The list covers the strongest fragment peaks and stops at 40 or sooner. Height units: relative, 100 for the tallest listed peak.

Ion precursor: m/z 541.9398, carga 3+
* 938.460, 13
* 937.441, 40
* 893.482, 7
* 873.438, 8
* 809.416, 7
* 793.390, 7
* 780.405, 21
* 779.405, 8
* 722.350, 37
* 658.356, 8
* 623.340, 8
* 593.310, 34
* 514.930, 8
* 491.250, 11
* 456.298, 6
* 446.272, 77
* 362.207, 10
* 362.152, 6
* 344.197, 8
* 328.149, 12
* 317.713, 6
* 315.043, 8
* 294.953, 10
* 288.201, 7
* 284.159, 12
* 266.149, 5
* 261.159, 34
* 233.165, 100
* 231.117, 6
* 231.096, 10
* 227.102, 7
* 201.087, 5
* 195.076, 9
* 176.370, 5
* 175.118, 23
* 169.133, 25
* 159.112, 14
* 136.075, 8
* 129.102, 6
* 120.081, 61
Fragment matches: 233.17 a2 | 446.27 y4 | 120.08 immonium F | 937.44 y9 | 722.35 y6 | 593.31 y5 | 261.16 b2 | 175.12 y1 | 284.16 int. PVS | 328.15 int. TEP | 491.25 b4 | 362.21 b3 | 231.10 int. TE | 658.36 y6-CH4SO | 344.20 b3-H2O | 873.44 y9-CH4SO | 793.39 y7 | 227.10 int. EP | 288.20 y2 | 201.09 int. AE | 266.15 int. PVS-H2O
Call: FITEPVSGAEM[Oxidation]GTLR
Chance of being right: 99%
Mods: oxidation on M11
Chemical formula: C70H114N18O24S
Explained intensity: 74%
Bond coverage: 10 of 14
From protein: Cingulin (CGN, Q9P2M7)
Location: 22-36
Species: Homo sapiens
Residues whose order the peaks leave open: F1-I2, P5-V6, S7-G8, G12-T13

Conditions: Organism of origin: Homo sapiens. The proteins had been digested by trypsin. Fragmentation used: HCD.